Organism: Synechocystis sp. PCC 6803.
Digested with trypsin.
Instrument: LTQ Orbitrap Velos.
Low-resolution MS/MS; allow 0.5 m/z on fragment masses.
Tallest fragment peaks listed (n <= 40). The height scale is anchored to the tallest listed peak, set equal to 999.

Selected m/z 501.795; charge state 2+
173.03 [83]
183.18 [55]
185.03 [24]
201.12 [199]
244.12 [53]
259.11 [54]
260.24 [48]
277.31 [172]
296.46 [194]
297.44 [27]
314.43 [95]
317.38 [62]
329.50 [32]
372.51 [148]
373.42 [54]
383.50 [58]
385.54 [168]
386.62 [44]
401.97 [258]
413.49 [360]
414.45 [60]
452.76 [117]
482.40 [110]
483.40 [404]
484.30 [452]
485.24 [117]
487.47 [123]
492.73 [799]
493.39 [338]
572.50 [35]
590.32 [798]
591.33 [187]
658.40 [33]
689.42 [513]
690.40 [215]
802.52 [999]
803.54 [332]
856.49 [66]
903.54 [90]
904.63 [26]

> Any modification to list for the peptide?
No, nothing to report.

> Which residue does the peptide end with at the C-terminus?
Residue: lysine (K).

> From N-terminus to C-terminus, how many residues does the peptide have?
The peptide is 10 residues long.

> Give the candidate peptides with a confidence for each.
VTLVSGEGLK
Probability correct: 99%
Next best: n/a

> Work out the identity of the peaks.
y2 = 260.24 | y3 = 317.38 | y6 = 590.32 | y7 = 689.42 | y8 = 802.52 | y8^2 = 401.97 | y9 = 903.54 | b2 = 201.12 | b4 = 413.49 | b9 = 856.49 | b2-H2O = 183.18 | b5-H2O = 482.40 | a2 = 173.03 | a7 = 658.40 | parent-H2O^2 = 492.73 | b4+i = 414.45 | y6+i = 591.33 | y7+i = 690.40 | y8+i = 803.54 | y9+i = 904.63